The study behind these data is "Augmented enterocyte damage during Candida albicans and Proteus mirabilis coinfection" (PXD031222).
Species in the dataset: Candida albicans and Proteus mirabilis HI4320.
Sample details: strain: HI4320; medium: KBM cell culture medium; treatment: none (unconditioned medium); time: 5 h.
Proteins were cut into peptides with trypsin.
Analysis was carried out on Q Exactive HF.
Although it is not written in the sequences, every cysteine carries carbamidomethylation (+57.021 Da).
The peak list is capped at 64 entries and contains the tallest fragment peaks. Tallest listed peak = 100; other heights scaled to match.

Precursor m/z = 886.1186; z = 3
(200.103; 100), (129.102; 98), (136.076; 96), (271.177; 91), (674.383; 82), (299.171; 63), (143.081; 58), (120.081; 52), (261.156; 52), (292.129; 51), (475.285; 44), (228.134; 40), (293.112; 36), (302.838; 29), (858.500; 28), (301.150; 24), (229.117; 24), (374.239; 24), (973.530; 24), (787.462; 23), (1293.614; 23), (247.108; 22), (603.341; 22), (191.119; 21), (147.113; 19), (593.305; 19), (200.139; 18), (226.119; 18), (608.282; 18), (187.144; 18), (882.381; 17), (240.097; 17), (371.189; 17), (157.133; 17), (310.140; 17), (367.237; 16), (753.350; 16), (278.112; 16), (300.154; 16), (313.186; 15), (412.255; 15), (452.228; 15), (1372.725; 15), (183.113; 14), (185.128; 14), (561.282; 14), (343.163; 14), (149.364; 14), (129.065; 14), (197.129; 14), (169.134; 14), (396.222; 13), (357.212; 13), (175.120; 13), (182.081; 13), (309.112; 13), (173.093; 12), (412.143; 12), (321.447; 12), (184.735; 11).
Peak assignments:
147.113 y1
261.156 y2
374.239 y3
475.285 y4
603.341 y5
674.383 y6
787.462 y7
858.500 y8
973.530 y9
143.081 b2
200.103 b3
299.171 b4
412.255 b5
1293.614 b12
129.102 y1-H2O
357.212 y3-NH3
271.177 a4
129.065 int(AG)
157.133 int(AI-CO)
185.128 int(AI)
200.139 int(LN-CO)
228.134 int(LN)
229.117 int(ID)
278.112 int(YN)
293.112 int(EY)
300.154 int(LDA)
301.150 int(AQT)
313.186 int(IAQ)
343.163 int(DLN)
371.189 int(DAIA)
136.076 imm Y
Peptide candidates:
#1 AAGVIDLNHCLEYNLDAIAQTLNK: very high
Calculated mass: 2655.3327 Da | Share of listed intensity explained: 68% | Cleavages seen: 14 of 23 | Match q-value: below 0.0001 | Protein: Fructose-1,6-bisphosphatase (glpX, B4EXV7) | Protein positions: 131-154 | Organism: Proteus mirabilis | Precursor neutral mass: 2655.334 Da | Order not fixed by the main ion series: D6-E12, Y13-L15